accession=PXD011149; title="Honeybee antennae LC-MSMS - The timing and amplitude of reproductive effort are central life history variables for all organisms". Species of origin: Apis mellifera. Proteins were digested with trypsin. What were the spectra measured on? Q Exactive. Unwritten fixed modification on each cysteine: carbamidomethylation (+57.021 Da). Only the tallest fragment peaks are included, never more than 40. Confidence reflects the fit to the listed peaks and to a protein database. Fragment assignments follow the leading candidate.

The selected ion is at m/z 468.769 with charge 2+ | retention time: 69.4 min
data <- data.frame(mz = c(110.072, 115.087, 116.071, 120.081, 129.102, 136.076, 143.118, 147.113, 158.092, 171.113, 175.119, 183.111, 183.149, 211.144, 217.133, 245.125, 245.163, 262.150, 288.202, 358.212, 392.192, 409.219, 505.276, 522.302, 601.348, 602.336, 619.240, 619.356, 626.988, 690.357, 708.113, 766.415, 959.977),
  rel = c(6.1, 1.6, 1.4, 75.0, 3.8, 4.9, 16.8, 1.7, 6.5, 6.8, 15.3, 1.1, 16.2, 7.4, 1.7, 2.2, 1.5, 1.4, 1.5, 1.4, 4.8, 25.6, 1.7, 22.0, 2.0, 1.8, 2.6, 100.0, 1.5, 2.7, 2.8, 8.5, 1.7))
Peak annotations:
175.119 → y1 +R
262.150 → y2 +S
409.219 → y3 +F
522.302 → y4 +I
619.356 → y5 +P
171.113 → b2 +GL
158.092 → y1-NH3
245.125 → y2-NH3
392.192 → y3-NH3
505.276 → y4-NH3
601.348 → y5-H2O
143.118 → a2
183.149 → int. PI-CO
211.144 → int. PI
358.212 → int. LFP
120.081 → immonium F
What it could be: {"GLFPIFSR": "99%"}
Chemical formula: C46H69N11O10; Calculated monoisotopic mass: 935.5229 Da; Share of listed intensity explained: 87%; Bonds covered: 6 of 7; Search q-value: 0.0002; Source protein: Cytochrome P450 6a14-like (LOC724946, A0A7M6UEN5); Taxon: Apis mellifera; Measured neutral mass: 935.523 Da; Order taken from the database: G1-L2